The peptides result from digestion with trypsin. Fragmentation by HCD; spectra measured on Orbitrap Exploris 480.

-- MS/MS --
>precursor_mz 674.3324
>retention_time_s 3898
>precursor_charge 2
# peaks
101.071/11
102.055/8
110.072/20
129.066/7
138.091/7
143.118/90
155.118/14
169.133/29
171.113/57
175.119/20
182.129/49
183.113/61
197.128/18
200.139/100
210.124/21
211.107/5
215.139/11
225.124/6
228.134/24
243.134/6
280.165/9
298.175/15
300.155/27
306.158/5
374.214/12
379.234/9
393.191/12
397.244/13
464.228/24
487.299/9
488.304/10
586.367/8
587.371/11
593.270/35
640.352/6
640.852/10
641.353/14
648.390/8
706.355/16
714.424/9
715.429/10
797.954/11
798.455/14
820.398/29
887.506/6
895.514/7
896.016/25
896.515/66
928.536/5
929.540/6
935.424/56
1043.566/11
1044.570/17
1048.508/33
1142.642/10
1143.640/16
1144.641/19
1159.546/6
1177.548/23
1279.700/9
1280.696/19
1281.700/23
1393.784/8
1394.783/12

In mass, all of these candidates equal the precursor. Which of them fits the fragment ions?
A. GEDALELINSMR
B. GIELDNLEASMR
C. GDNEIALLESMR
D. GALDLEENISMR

Candidate B, GIELDNLEASMR. Matched b and y ions stand at 3 for A, 12 for B, 3 for C and 4 for D.

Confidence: confident, 99%
Interpreted peaks: 102.055 imm(E); 143.118 a2; 171.113 b2; 175.119 y1; 300.155 b3; 306.158 y2; 393.191 y3; 464.228 y4; 593.270 y5; 706.355 y6; 820.398 y7; 935.424 y8; 1048.508 y9; 1159.546 y10-H2O; 1177.548 y10